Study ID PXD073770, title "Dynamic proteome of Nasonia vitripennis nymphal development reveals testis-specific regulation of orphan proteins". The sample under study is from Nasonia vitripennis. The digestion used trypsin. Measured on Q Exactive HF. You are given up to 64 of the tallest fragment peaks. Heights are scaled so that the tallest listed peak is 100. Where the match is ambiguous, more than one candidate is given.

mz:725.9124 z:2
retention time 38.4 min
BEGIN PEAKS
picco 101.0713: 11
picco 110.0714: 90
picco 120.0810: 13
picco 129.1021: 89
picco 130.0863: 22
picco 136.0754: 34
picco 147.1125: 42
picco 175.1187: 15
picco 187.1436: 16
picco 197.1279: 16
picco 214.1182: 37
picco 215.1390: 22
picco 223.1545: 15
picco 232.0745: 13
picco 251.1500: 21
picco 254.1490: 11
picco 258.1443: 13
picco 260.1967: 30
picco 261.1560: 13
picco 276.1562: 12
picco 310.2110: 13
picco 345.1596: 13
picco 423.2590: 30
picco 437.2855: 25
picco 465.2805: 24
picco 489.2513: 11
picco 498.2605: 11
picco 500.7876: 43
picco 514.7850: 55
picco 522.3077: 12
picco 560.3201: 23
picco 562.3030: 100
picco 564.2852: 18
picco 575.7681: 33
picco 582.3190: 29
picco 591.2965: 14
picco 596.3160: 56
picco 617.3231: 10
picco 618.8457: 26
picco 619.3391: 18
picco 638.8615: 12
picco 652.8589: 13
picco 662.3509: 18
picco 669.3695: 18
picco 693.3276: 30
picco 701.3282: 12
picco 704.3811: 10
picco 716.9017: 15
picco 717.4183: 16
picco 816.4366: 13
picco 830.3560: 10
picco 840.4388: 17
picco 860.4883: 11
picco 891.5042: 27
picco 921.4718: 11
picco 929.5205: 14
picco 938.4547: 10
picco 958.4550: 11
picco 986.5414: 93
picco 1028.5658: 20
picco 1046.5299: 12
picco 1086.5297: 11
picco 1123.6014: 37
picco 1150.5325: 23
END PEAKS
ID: LTLHGLQQHYLK (low, 50%); else LTLHGLQQHYIK (low, 50%)
Ion assignments, assuming the first: Imm-Q = 101.07; Imm-H = 110.07; y1-H2O+ = 129.10; y1-NH3+ = 130.09; Imm-Y = 136.08; y1+ = 147.11; a2+ = 187.14; b2-H2O+ = 197.13; b2+ = 215.14; internal LH-CO = 223.15; internal LH = 251.15; y2+ = 260.20; b3-H2O+ = 310.21; y3+ = 423.26; a4+ = 437.29; b4+ = 465.28; b9++ = 514.79; b5+ = 522.31; y4+ = 560.32; y9++ = 562.30; b10++ = 596.32; y10++ = 618.85; b11++ = 652.86; y11++ = 669.37; p-H2O++ = 716.90; y6+ = 816.44; b8+ = 891.50; y7+ = 929.52; y8+ = 986.54; b9+ = 1028.57; y9+ = 1123.60